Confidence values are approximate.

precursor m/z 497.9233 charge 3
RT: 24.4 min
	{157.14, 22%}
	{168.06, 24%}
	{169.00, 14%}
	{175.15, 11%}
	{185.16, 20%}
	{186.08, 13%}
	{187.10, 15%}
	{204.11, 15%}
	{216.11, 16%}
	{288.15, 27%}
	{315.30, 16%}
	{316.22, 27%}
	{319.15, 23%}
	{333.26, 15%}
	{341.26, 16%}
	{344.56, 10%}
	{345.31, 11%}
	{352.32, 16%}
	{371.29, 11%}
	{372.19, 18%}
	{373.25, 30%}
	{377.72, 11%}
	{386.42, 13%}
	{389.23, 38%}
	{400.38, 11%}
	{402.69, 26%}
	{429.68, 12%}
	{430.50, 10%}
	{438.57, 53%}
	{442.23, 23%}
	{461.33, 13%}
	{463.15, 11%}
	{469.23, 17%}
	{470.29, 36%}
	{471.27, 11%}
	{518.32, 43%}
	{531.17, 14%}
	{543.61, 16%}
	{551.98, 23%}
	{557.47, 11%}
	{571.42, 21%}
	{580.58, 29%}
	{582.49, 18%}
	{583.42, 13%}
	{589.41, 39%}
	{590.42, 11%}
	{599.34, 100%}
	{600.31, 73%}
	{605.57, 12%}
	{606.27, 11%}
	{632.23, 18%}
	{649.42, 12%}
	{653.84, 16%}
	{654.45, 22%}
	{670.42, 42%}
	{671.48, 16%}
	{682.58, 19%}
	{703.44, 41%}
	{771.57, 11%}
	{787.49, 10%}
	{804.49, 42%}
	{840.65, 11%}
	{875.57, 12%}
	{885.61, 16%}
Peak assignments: y3+ +GK[Carbamidomethyl]K = 389.23, y4+ +E = 518.32, y5+ +A = 589.41, y6+ +N = 703.44, y7+ +T = 804.49, y7++ = 402.69, y8+ +A = 875.57, y8++ = 438.57, y10++ +NI = 551.98, y11++ +G = 580.58, y12++ +F = 653.84, y13++ +G = 682.58, b3+ +QGF = 333.26, y2-NH3+ = 315.30, y3-H2O+ = 371.29, b3-NH3+ = 316.22, b4-NH3+ = 373.25, b6-H2O+ = 599.34, b7-H2O+ = 670.42, b8-H2O++ = 386.42, b4-H2O+ or y3-NH3+ = 372.19, y5-H2O+ or y11-H2O++ = 571.42, y5+ iso1 = 590.42, b7-H2O+ iso1 = 671.48
Candidates, best first:
#1 QGFGNIATNAEGK[Carbamidomethyl]K | uncertain
#2 QGFGNIATNAEGKK[Carbamidomethyl] | outside chance
The doubt is over which residue is modified.
Neutral mass: 1490.748 Da

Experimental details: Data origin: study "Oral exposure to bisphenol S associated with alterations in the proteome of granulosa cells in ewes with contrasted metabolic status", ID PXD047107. organism=Ovis aries. Experimental condition: strain: Ile-de-France; material: granulosa cells from preovulatory follicles; fraction: gel band 3. The enzyme used for digestion was trypsin. Data acquired on LTQ Orbitrap Velos. Fragment m/z values are accurate only to about 0.5.